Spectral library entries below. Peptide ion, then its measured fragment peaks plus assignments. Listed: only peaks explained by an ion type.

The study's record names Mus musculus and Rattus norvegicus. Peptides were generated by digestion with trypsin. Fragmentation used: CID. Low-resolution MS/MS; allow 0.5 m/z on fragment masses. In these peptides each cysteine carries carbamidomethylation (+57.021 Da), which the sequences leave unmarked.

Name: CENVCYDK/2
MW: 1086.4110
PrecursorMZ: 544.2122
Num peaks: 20
244.1 5 y2-H2O
262.2 15 y2
272.1 7 b2-H2O
290.0 21 b2
387.1 12 b3-NH3
404.2 22 b3
425.2 32 y3
485.1 7 b4-H2O
486.2 13 b4-NH3
503.2 17 b4
585.2 89 y4
646.2 5 b5-NH3
663.2 7 b5
684.3 40 y5
781.3 5 y6-NH3
798.4 100 y6
923.3 7 b7-H2O
924.5 5 b7-H2O iso1
927.5 7 y7
941.4 7 b7
Confidence in the match: very strong, 99%